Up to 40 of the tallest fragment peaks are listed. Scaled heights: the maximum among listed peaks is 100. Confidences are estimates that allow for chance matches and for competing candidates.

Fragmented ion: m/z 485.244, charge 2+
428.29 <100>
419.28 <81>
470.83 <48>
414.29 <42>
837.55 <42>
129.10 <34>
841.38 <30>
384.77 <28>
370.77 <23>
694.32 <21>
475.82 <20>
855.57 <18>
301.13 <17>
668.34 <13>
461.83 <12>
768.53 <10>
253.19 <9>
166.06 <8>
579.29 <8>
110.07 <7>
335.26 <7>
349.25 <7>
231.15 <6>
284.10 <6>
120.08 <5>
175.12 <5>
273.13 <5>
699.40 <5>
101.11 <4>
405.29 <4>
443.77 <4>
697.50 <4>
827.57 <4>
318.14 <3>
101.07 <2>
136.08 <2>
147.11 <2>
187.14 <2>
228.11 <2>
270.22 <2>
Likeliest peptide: KFDEFQR
Assignment confidence: strong, 90%
Monoisotopic mass: 968.4716 Da
Share of listed intensity explained: 12%
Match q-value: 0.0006
Protein: Spectrin alpha chain, erythrocytic 1 (Spta1, P08032)
Protein's organism: Mus musculus
Assigned peaks: {"101.07": "imm(Q)", "101.11": "a1", "120.08": "imm(F)", "175.12": "y1", "579.29": "y4", "694.32": "y5", "841.38": "y6"}

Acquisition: Organism: Mus musculus. Experimental condition: material: brain. enzyme=trypsin. Instrument for these spectra: Q Exactive.